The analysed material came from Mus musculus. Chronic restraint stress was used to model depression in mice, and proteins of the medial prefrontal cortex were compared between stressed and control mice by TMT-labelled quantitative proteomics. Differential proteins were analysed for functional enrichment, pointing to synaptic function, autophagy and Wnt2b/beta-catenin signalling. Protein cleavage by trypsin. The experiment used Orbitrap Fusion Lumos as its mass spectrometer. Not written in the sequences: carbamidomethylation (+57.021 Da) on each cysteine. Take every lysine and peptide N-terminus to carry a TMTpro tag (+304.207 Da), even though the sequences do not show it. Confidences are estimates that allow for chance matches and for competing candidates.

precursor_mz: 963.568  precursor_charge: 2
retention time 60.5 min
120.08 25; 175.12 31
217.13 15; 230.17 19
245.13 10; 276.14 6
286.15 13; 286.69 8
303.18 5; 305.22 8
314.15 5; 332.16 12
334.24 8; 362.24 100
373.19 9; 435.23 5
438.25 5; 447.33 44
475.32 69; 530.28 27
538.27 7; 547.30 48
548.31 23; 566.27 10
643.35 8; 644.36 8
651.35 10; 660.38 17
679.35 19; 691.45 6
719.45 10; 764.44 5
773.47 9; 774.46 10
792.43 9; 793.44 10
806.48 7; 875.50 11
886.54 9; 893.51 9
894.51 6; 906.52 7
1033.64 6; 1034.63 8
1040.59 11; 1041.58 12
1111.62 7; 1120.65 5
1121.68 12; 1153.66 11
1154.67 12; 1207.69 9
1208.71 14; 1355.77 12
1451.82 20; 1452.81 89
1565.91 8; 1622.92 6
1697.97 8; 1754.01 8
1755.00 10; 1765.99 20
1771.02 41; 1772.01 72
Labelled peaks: 120.08 immonium F | 175.12 y1 | 217.13 PF-CO internal | 245.13 PF internal | 276.14 FQ internal | 286.15 y2-NH3 | 303.18 y2 | 305.22 cleaved tag | 314.15 PFS-H2O internal | 332.16 PFS internal | 334.24 a1 | 362.24 b1 | 373.19 PFQ internal | 435.23 SSFL internal | 447.33 a2 | 475.32 b2 | 530.28 y4-NH3 | 547.30 y4 | 566.27 PFSSF internal | 643.35 y5-NH3 | 660.38 y5 | 679.35 PFSSFL internal | 691.45 a4 | 719.45 b4 | 773.47 y6 | 806.48 b5 | 875.50 b6-H2O | 886.54 y7 | 893.51 b6 | 1033.64 y8 | 1040.59 b7 | 1120.65 y9 | 1153.66 b8 | 1207.69 y10 | 1451.82 y12
Plausible peptides:
1) GLPFSSFLILPFQR: confident
Share of listed intensity explained: 57%; Protein's organism: Mus musculus; Observed mass: 1925.121 Da